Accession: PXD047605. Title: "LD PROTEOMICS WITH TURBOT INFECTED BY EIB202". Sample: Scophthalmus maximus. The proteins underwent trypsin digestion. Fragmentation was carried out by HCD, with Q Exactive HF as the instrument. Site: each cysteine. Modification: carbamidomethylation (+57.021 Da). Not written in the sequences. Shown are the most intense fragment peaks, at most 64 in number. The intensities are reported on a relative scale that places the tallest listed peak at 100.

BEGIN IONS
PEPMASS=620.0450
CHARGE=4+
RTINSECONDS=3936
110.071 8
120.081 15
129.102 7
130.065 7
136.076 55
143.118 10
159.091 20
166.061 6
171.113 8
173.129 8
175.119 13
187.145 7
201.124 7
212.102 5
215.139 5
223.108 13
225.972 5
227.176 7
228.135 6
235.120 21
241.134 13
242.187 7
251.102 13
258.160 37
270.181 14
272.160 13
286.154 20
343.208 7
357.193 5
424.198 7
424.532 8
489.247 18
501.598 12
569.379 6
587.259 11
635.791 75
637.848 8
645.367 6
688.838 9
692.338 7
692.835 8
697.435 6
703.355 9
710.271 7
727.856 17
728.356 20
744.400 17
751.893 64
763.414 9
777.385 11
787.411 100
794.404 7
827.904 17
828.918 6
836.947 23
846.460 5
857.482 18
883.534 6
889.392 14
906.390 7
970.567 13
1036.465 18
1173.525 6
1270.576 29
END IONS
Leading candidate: YSNEDTLTVAIPHFWEHFDR 99%
Mods: none | Chemical formula: C114H157N29O34 | Monoisotopic mass: 2476.1448 Da | Explained intensity: 43% | Neutral mass: 2476.151 Da
Peak identities: {"635.79": "y9 2+", "136.08": "imm(Y)", "1270.58": "y9", "728.36": "y11 2+ iso1", "159.09": "imm(W)", "1036.47": "y7", "827.90": "y13 2+", "727.86": "y11 2+", "120.08": "imm(F)", "889.39": "y6", "251.10": "b2", "175.12": "y1", "223.11": "a2", "272.16": "TVA internal", "777.39": "y12 2+", "587.26": "y8 2+", "424.53": "y9 3+ iso1", "110.07": "imm(H)", "692.84": "y10 2+ iso1", "424.20": "y9 3+", "692.34": "y10 2+", "906.39": "b8-H2O", "710.27": "b6", "1173.53": "y8"}